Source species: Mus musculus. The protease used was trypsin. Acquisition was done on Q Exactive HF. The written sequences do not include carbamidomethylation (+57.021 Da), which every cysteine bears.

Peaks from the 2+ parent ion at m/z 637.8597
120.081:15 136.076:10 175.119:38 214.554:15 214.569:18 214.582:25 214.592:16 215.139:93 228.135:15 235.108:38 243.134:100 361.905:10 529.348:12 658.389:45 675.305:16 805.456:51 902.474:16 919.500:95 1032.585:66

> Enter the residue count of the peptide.
Residue count: 10.

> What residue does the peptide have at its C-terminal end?
Arginine (R).

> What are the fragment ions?
175.119 is y1 +R | 529.348 is y4 +QLL | 658.389 is y5 +E | 805.456 is y6 +F | 919.500 is y7 +N | 1032.585 is y8 +I | 243.134 is b2 +LE | 902.474 is y7-NH3 | 215.139 is a2 | 228.135 is internal IN | 120.081 is imm. F

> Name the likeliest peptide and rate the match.
1) LEINFEQLLR [very high]

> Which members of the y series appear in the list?
y1, y4, y5, y6, y7 and y8.

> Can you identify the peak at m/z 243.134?
The peak at m/z 243.134 is the ion b2, which here means the first 2 residues (LE), charge 1+.